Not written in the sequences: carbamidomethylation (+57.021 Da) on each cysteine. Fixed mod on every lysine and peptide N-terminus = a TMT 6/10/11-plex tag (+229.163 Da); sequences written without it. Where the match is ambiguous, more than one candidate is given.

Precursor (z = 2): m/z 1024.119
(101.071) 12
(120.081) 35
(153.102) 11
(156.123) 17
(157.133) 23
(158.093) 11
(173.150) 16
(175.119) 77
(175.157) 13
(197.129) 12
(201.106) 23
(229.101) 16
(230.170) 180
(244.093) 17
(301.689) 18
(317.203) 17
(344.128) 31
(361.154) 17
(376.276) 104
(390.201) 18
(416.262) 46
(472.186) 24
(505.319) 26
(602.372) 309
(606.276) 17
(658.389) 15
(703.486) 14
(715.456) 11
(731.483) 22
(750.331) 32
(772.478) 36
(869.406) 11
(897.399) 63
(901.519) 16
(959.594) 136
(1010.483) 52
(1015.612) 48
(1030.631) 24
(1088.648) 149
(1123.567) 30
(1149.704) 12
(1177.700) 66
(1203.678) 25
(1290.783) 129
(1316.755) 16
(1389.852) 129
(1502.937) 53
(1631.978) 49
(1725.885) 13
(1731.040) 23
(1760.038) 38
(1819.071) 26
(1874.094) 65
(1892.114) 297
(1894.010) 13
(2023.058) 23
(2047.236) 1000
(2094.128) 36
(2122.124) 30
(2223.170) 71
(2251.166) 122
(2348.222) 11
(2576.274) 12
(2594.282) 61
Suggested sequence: SGKLDAFLVLEQLR (secure, 99%)
Mods: only the fixed ones
Formula: C88[13C]8H161N21[15N]2O25
Monoisotopic mass: 2046.2243 Da
Intensity explained: 57%
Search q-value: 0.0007
Source protein: Myosin-11 (MYH11, P35749)
Location: 687-700
Taxon: Homo sapiens
Measured neutral mass: 2046.223 Da
Residues the ladder does not order: G2-K3
Identified fragments:
(101.071) 12 = immonium Q
(120.081) 35 = immonium F
(153.102) 11 = n/a
(156.123) 17 = n/a
(157.133) 23 = n/a
(158.093) 11 = y_1-NH3
(173.150) 16 = n/a
(175.119) 77 = y_1
(175.157) 13 = n/a
(197.129) 12 = n/a
(201.106) 23 = n/a
(229.101) 16 = n/a
(230.170) 180 = whole tag
(244.093) 17 = n/a
(301.689) 18 = n/a
(317.203) 17 = b_1
(344.128) 31 = n/a
(361.154) 17 = n/a
(376.276) 104 = n/a
(390.201) 18 = n/a
(416.262) 46 = y_3
(472.186) 24 = n/a
(505.319) 26 = n/a
(602.372) 309 = n/a
(606.276) 17 = n/a
(658.389) 15 = y_5
(703.486) 14 = a_3
(715.456) 11 = n/a
(731.483) 22 = b_3
(750.331) 32 = n/a
(772.478) 36 = n/a
(869.406) 11 = n/a
(897.399) 63 = n/a
(901.519) 16 = n/a
(959.594) 136 = b_5
(1010.483) 52 = n/a
(1015.612) 48 = parent-NH3++
(1030.631) 24 = b_6
(1088.648) 149 = y_9
(1123.567) 30 = n/a
(1149.704) 12 = a_7
(1177.700) 66 = b_7
(1203.678) 25 = y_10
(1290.783) 129 = b_8
(1316.755) 16 = y_11
(1389.852) 129 = b_9
(1502.937) 53 = b_10
(1631.978) 49 = b_11
(1725.885) 13 = n/a
(1731.040) 23 = y_13
(1760.038) 38 = b_12
(1819.071) 26 = n/a
(1874.094) 65 = n/a
(1892.114) 297 = n/a
(1894.010) 13 = n/a
(2023.058) 23 = n/a
(2047.236) 1000 = parent
(2094.128) 36 = n/a
(2122.124) 30 = n/a
(2223.170) 71 = n/a
(2251.166) 122 = n/a
(2348.222) 11 = n/a
(2576.274) 12 = n/a
(2594.282) 61 = n/a

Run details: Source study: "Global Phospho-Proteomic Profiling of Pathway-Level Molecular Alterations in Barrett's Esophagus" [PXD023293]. Sample organism: Homo sapiens. Digest: trypsin. For these measurements the instrument was Q Exactive HF-X. Note that fragments of known charge are reported as if singly charged.